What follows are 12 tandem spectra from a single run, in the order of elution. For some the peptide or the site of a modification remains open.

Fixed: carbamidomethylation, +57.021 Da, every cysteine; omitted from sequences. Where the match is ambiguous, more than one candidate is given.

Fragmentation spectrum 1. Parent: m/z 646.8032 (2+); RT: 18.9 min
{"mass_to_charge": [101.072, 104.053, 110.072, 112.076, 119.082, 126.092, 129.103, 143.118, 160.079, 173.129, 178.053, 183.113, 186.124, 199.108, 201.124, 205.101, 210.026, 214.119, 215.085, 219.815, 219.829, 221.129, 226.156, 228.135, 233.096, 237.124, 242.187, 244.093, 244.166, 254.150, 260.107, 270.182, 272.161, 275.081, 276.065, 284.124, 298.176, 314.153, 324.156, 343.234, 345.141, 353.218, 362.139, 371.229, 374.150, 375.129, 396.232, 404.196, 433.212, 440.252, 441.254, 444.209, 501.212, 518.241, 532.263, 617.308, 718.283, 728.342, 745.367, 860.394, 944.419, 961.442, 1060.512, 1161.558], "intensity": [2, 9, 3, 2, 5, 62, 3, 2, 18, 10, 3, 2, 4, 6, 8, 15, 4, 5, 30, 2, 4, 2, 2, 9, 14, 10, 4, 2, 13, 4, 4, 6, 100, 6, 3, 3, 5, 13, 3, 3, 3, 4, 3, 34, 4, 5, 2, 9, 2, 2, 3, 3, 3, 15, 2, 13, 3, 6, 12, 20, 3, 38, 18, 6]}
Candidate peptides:
#1 MTVTDQVNCPK, 99%
Monoisotopic mass: 1291.5901 Da | Bonds covered: 9 of 10 | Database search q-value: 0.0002 | Protein's organism: Homo sapiens | Precursor neutral mass: 1291.592 Da | Order taken from the database: P10-K11
Assignments: 244.166 (y2), 404.196 (y3), 518.241 (y4), 617.308 (y5), 745.367 (y6), 860.394 (y7), 961.442 (y8), 1060.512 (y9), 1161.558 (y10), 233.096 (b2), 433.212 (b4), 129.103 (y1-H2O), 226.156 (y2-H2O), 501.212 (y4-NH3), 728.342 (y6-NH3), 944.419 (y8-NH3), 215.085 (b2-H2O), 314.153 (b3-H2O), 205.101 (a2), 345.141 (int. TDQ), 374.150 (int. VNC), 444.209 (int. VTDQ), 101.072 (Q immonium), 104.053 (M immonium)

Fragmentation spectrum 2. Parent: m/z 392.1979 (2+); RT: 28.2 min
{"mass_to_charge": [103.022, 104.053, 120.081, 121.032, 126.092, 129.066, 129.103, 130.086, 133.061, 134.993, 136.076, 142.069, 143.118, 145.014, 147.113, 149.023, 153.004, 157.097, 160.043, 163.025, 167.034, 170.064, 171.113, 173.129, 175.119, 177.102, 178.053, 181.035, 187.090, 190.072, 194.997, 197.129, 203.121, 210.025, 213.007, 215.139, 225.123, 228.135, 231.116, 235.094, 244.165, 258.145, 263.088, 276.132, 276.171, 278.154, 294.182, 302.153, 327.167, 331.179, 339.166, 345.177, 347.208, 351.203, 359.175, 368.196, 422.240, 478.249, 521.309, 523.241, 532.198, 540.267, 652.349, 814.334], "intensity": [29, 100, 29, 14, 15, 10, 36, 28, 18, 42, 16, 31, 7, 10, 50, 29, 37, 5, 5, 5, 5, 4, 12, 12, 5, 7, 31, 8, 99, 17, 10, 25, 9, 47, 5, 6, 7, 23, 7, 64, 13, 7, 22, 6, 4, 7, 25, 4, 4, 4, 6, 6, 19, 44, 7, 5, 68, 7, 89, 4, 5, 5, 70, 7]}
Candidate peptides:
#1 MMVAGFK, 98%
Monoisotopic mass: 782.3819 Da | Bonds covered: 6 of 6 | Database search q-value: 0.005 | Protein's organism: Homo sapiens | Precursor neutral mass: 782.381 Da | Order taken from the database: none
Assignments: 147.113 (y1), 294.182 (y2), 351.203 (y3), 422.240 (y4), 521.309 (y5), 652.349 (y6), 263.088 (b2), 129.103 (y1-H2O), 130.086 (y1-NH3), 276.171 (y2-H2O), 235.094 (a2), 129.066 (int. AG), 143.118 (int. VA-CO), 171.113 (int. VA), 203.121 (int. MV-CO), 228.135 (int. VAG), 231.116 (int. MV), 276.132 (int. AGF), 302.153 (int. MVA), 359.175 (int. MVAG), 104.053 (M immonium), 120.081 (F immonium)

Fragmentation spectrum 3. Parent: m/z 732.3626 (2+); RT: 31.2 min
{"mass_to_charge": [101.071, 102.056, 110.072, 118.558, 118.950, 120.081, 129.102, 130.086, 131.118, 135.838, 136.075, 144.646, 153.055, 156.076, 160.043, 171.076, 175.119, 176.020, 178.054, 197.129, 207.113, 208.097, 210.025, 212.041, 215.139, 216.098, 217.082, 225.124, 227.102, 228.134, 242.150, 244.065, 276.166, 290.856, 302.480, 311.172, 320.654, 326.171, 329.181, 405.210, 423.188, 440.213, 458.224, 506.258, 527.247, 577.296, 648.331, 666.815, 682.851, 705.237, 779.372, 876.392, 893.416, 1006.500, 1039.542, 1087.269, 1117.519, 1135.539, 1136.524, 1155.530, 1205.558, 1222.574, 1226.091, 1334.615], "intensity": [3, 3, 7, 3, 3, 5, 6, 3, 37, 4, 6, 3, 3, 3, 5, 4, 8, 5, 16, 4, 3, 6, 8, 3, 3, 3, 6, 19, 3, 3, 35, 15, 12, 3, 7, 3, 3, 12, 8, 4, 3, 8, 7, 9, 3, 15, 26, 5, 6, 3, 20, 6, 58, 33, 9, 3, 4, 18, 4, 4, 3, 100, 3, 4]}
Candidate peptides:
#1 LQSEINMAATETR, 99%
Monoisotopic mass: 1462.7086 Da | Bonds covered: 11 of 12 | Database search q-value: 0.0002 | Protein's organism: Homo sapiens | Precursor neutral mass: 1462.711 Da | Order taken from the database: L1-Q2
Assignments: 175.119 (y1), 276.166 (y2), 405.210 (y3), 506.258 (y4), 577.296 (y5), 648.331 (y6), 779.372 (y7), 893.416 (y8), 1006.500 (y9), 1135.539 (y10), 1222.574 (y11), 242.150 (b2), 329.181 (b3), 458.224 (b4), 876.392 (y8-NH3), 1205.558 (y11-NH3), 666.815 (y12-H2O^2+), 225.124 (b2-NH3), 311.172 (b3-H2O), 440.213 (b4-H2O), 216.098 (int. QS), 217.082 (int. SE), 228.134 (int. IN), 101.071 (Q immonium), 102.056 (E immonium)

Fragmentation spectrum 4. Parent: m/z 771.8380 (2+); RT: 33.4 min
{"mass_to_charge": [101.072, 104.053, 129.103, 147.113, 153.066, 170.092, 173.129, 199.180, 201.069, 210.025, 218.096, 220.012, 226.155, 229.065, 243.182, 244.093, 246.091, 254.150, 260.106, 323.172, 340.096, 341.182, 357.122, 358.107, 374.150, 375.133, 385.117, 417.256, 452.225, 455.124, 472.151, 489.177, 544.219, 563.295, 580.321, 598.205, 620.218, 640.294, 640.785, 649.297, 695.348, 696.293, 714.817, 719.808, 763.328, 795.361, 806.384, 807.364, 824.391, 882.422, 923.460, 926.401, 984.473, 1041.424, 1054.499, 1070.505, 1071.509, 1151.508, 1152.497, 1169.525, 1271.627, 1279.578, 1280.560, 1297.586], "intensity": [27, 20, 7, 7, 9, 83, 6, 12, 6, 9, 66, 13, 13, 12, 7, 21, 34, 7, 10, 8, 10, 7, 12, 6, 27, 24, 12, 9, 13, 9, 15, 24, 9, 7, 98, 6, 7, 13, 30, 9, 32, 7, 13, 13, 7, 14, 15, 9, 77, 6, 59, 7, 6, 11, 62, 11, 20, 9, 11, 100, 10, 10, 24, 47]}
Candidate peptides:
#1 NMQDMVEDYRNK, 99%
Monoisotopic mass: 1541.6603 Da | Bonds covered: 10 of 11 | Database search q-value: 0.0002 | Protein's organism: Homo sapiens | Precursor neutral mass: 1541.661 Da | Order taken from the database: R10-N11
Assignments: 147.113 (y1), 417.256 (y3), 580.321 (y4), 695.348 (y5), 824.391 (y6), 923.460 (y7), 1054.499 (y8), 1169.525 (y9), 1297.586 (y10), 649.297 (y10^2+), 714.817 (y11^2+), 246.091 (b2), 374.150 (b3), 489.177 (b4), 620.218 (b5), 129.103 (y1-H2O), 563.295 (y4-NH3), 806.384 (y6-H2O), 807.364 (y6-NH3), 1151.508 (y9-H2O), 1152.497 (y9-NH3), 1279.578 (y10-H2O), 1280.560 (y10-NH3), 640.294 (y10-H2O^2+), 640.785 (y10-NH3^2+), 229.065 (b2-NH3), 357.122 (b3-NH3), 472.151 (b4-NH3), 218.096 (a2), 763.328 (parent-NH3^2+), 244.093 (int. QD), 260.106 (int. MQ), 375.133 (int. MQD), 101.072 (Q immonium), 104.053 (M immonium)

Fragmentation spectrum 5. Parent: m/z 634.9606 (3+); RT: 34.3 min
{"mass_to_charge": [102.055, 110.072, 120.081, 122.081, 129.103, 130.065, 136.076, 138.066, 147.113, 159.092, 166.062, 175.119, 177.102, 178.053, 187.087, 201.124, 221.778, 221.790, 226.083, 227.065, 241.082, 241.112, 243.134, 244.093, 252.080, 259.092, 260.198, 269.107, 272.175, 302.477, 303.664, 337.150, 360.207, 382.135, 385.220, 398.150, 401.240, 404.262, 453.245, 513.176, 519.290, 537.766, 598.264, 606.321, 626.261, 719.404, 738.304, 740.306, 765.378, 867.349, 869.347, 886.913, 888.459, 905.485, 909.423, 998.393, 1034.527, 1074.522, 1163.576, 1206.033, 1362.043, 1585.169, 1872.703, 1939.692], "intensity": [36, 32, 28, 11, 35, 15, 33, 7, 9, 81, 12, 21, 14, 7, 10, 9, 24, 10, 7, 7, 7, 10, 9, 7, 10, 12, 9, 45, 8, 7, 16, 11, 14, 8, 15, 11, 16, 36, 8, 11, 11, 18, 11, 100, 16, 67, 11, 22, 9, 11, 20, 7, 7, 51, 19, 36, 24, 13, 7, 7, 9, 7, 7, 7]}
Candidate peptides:
#1 MHEDINEEWISDKTR, 99%
Monoisotopic mass: 1901.8578 Da | Bonds covered: 12 of 14 | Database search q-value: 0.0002 | Protein's organism: Homo sapiens | Precursor neutral mass: 1901.860 Da | Order taken from the database: M1-H2, K13-T14
Assignments: 175.119 (y1), 404.262 (y3), 519.290 (y4), 606.321 (y5), 303.664 (y5^2+), 719.404 (y6), 360.207 (y6^2+), 905.485 (y7), 453.245 (y7^2+), 1034.527 (y8), 1163.576 (y9), 269.107 (b2), 398.150 (b3), 513.176 (b4), 626.261 (b5), 740.306 (b6), 869.347 (b7), 998.393 (b8), 888.459 (y7-NH3), 241.112 (a2), 598.264 (a5), 201.124 (int. IS), 226.083 (int. NE-H2O), 241.082 (int. EE-H2O), 244.093 (int. NE), 259.092 (int. EE), 382.135 (int. HED), 102.055 (E immonium), 110.072 (H immonium), 159.092 (W immonium)

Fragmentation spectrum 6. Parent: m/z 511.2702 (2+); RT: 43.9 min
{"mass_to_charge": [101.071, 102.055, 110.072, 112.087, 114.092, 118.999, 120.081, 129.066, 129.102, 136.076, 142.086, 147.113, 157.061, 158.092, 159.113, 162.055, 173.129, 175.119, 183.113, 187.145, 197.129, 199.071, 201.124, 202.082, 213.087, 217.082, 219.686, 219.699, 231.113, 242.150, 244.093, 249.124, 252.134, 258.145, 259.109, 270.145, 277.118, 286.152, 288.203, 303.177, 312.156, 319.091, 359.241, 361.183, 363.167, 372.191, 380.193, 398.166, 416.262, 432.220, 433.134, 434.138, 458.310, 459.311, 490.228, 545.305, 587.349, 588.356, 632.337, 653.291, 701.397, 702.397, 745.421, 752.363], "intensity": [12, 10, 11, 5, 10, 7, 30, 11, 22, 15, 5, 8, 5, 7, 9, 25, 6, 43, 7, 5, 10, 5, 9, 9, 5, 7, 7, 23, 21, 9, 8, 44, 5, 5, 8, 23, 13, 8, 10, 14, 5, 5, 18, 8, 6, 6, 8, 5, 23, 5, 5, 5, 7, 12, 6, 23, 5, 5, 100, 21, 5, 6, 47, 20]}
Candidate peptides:
#1 EFLSELQR, 98%
Monoisotopic mass: 1020.5240 Da | Bonds covered: 6 of 7 | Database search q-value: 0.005 | Protein's organism: Homo sapiens | Precursor neutral mass: 1020.526 Da | Order taken from the database: E1-F2
Assignments: 175.119 (y1), 303.177 (y2), 416.262 (y3), 545.305 (y4), 632.337 (y5), 745.421 (y6), 277.118 (b2), 158.092 (y1-NH3), 286.152 (y2-NH3), 259.109 (b2-H2O), 372.191 (b3-H2O), 102.055 (a1), 249.124 (a2), 173.129 (int. LS-CO), 183.113 (int. LS-H2O), 199.071 (int. SE-H2O), 201.124 (int. LS), 217.082 (int. SE), 242.150 (int. LQ), 101.071 (Q immonium), 112.087 (R-NH3 immonium), 120.081 (F immonium)

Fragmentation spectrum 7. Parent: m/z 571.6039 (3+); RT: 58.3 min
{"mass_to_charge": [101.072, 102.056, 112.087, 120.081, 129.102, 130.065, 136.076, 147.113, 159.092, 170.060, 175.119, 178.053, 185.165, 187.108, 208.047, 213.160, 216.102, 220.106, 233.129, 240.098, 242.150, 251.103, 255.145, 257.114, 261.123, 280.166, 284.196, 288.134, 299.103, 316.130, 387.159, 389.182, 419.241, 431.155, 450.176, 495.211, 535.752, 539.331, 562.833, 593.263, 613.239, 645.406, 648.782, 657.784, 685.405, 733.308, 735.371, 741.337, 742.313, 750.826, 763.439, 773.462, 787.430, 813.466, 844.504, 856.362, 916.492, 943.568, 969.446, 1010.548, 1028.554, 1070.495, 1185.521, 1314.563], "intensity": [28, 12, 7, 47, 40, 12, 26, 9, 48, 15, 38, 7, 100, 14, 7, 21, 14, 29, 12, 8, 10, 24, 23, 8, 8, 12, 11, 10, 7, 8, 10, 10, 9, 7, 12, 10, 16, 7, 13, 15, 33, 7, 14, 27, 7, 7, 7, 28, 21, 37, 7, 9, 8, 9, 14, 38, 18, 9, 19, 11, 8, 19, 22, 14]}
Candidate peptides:
#1 LVWEDTLDKYCDR, 99%
Monoisotopic mass: 1711.7876 Da | Bonds covered: 10 of 12 | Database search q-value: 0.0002 | Protein's organism: Homo sapiens | Precursor neutral mass: 1711.790 Da | Order taken from the database: L1-V2, C11-D12
Assignments: 175.119 (y1), 450.176 (y3), 613.239 (y4), 741.337 (y5), 856.362 (y6), 969.446 (y7), 1070.495 (y8), 535.752 (y8^2+), 1185.521 (y9), 593.263 (y9^2+), 1314.563 (y10), 657.784 (y10^2+), 750.826 (y11^2+), 213.160 (b2), 648.782 (y10-H2O^2+), 742.313 (y11-NH3^2+), 185.165 (a2), 288.134 (int. WE-CO), 316.130 (int. WE), 431.155 (int. WED), 102.056 (E immonium), 112.087 (R-NH3 immonium), 136.076 (Y immonium), 159.092 (W immonium)

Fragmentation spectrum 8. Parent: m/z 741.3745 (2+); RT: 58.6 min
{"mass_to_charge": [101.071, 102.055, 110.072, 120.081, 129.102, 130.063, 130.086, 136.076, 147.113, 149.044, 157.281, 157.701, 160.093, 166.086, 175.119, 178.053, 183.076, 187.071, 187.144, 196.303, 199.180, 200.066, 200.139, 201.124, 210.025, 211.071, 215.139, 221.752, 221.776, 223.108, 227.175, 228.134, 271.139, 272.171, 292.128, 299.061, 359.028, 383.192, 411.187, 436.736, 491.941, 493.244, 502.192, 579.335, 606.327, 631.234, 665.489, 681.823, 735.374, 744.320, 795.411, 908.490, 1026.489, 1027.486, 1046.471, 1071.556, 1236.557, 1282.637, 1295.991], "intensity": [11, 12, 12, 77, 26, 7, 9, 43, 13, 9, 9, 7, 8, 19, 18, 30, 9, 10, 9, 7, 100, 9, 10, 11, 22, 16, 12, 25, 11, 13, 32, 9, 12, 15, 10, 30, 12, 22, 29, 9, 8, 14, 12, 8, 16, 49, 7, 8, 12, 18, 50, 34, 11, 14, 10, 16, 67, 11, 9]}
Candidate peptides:
#1 [Gln->pyro-Glu]-QADLYISEGLHPR, 90%
Monoisotopic mass: 1480.7310 Da | Bonds covered: 7 of 12 | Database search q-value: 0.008 | Precursor neutral mass: 1480.734 Da | Order taken from the database: Q1-A2, D3-L4, S7-E8, G9-H11
Assignments: 175.119 (y1), 272.171 (y2), 579.335 (y5), 795.411 (y7), 908.490 (y8), 1071.556 (y9), 183.076 (b2), 411.187 (b4), 1282.637 (y11-NH3), 383.192 (a4), 101.071 (Q immonium), 102.055 (E immonium), 110.072 (H immonium), 136.076 (Y immonium)

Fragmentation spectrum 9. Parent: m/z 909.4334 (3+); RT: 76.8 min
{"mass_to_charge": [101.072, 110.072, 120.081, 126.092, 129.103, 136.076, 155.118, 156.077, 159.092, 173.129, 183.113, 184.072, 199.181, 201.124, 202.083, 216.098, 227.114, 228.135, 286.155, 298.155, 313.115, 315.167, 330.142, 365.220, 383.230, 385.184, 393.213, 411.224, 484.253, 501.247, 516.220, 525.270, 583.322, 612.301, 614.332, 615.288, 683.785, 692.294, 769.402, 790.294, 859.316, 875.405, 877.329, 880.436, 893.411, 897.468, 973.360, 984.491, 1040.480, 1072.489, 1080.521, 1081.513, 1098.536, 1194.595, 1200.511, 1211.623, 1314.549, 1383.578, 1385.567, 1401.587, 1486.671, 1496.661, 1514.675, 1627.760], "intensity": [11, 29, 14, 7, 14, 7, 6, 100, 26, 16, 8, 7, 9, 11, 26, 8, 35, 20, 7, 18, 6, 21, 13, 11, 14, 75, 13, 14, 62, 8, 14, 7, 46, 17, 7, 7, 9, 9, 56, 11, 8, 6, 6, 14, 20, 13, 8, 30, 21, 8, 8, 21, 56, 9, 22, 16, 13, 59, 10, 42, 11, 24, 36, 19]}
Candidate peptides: unknown
Precursor neutral mass: 2725.278 Da

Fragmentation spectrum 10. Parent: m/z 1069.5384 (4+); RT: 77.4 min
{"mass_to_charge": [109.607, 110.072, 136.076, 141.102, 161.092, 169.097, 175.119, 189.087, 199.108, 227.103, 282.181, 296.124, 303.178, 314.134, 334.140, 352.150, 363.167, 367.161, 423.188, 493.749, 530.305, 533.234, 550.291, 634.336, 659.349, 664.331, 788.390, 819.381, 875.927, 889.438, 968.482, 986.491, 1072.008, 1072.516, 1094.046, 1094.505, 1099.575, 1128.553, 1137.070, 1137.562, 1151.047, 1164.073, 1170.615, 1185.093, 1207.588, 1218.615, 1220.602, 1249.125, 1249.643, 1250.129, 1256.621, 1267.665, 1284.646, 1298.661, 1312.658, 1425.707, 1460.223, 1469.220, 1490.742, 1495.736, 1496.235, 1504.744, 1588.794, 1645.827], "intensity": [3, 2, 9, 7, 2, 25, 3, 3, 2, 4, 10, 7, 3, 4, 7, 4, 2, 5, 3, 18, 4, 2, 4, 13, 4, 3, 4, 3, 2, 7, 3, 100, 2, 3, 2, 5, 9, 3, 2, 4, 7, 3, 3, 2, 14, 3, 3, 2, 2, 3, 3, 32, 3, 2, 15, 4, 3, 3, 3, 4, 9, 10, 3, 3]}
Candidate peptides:
#1 TSYAQLLEECPRDETSGLHLLPLPESAPALPTEEQVQR, 99%
Monoisotopic mass: 4274.1165 Da | Bonds covered: 19 of 37 | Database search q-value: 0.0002 | Protein's organism: Homo sapiens | Precursor neutral mass: 4274.124 Da | Order taken from the database: T1-S2, Q5-L6, L7-H19, P22-L23, P24-S26, Q35-V36
Assignments: 175.119 (y1), 303.178 (y2), 530.305 (y4), 659.349 (y5), 788.390 (y6), 889.438 (y7), 986.491 (y8), 493.749 (y8^2+), 1099.575 (y9), 550.291 (y9^2+), 1170.615 (y10), 1267.665 (y11), 634.336 (y11^2+), 189.087 (b2), 352.150 (b3), 423.188 (b4), 664.331 (b6), 1094.505 (b19^2+), 1151.047 (b20^2+), 1207.588 (b21^2+), 1312.658 (b23^2+), 1469.220 (b26^2+), 1504.744 (b27^2+), 1588.794 (b29^2+), 968.482 (y8-H2O), 334.140 (b3-H2O), 533.234 (b5-H2O), 1460.223 (b26-H2O^2+), 1495.736 (b27-H2O^2+), 1496.235 (b27-NH3^2+), 161.092 (a2), 1425.707 (parent^3+), 141.102 (int. AP-CO), 169.097 (int. AP), 199.108 (int. PT), 227.103 (int. PE), 282.181 (int. PAL), 296.124 (int. PES-H2O), 314.134 (int. PES), 363.167 (int. YAQ), 110.072 (H immonium), 136.076 (Y immonium)

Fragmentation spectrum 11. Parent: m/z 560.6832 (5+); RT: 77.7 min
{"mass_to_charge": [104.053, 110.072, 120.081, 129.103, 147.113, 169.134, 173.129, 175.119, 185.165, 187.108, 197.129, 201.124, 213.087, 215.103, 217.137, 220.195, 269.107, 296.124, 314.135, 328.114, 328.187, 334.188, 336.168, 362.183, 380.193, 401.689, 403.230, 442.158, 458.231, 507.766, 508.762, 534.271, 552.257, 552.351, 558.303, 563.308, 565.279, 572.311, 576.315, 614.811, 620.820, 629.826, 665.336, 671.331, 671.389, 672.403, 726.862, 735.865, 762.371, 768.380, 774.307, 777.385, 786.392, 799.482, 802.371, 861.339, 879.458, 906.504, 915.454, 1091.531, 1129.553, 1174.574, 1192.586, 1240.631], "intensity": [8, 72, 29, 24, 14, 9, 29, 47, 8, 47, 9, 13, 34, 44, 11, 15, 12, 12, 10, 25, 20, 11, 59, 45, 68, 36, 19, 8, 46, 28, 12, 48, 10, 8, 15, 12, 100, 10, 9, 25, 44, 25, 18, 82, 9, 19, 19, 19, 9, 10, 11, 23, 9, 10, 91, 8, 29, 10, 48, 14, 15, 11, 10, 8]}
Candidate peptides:
#1 ELHPVLKNPDDPDTVDVIMHMLDR, 99%
Monoisotopic mass: 2798.3731 Da | Bonds covered: 14 of 23 | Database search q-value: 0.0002 | Protein's organism: Homo sapiens | Precursor neutral mass: 2798.380 Da | Order taken from the database: E1-H3, P4-V5, L6-D10, P12-D13, L22-D23
Assignments: 175.119 (y1), 403.230 (y3), 534.271 (y4), 671.331 (y5), 336.168 (y5^2+), 802.371 (y6), 401.689 (y6^2+), 915.454 (y7), 458.231 (y7^2+), 507.766 (y8^2+), 1129.553 (y9), 565.279 (y9^2+), 614.811 (y10^2+), 665.336 (y11^2+), 380.193 (b3), 576.315 (b5), 572.311 (b10^2+), 629.826 (b11^2+), 735.865 (b13^2+), 786.392 (b14^2+), 762.371 (y13-H2O^2+), 362.183 (b3-H2O), 558.303 (b5-H2O), 671.389 (b6-H2O), 799.482 (b7-H2O), 563.308 (b10-H2O^2+), 1240.631 (b11-H2O), 620.820 (b11-H2O^2+), 726.862 (b13-H2O^2+), 777.385 (b14-H2O^2+), 169.134 (int. PV-CO), 173.129 (int. TV-CO), 187.108 (int. VD-CO), 197.129 (int. PV), 201.124 (int. TV), 213.087 (int. PD), 215.103 (int. VD), 269.107 (int. MH), 296.124 (int. PDT-H2O), 314.135 (int. PDT), 328.114 (int. PDD), 328.187 (int. DVI), 334.188 (int. HPV), 442.158 (int. NPDD), 552.351 (int. PVLKN), 104.053 (M immonium), 110.072 (H immonium)

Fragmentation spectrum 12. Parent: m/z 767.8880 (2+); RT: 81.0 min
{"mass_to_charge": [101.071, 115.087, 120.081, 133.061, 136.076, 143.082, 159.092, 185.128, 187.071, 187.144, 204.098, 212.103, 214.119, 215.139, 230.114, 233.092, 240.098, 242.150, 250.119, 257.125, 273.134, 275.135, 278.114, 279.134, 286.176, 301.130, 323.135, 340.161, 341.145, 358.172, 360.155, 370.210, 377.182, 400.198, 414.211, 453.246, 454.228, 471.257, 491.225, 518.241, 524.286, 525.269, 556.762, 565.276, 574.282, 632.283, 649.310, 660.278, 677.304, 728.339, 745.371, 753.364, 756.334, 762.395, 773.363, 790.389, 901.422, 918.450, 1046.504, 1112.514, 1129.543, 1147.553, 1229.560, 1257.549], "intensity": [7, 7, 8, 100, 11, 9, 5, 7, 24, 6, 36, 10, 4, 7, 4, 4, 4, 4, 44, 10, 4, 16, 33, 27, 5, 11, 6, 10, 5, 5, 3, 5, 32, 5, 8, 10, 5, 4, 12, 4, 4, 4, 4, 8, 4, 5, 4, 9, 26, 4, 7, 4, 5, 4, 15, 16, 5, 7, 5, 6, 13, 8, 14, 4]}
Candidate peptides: no reliable match
Precursor neutral mass: 1533.761 Da

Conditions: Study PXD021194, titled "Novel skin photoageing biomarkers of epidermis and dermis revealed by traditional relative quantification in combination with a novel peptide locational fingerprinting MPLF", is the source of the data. Sample source (organism): Homo sapiens. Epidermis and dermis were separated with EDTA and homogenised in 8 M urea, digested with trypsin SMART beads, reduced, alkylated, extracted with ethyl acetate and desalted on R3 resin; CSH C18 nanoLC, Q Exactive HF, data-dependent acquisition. Experimental condition: material: skin epidermis. The proteins underwent trypsin digestion. The data were collected using HCD fragmentation.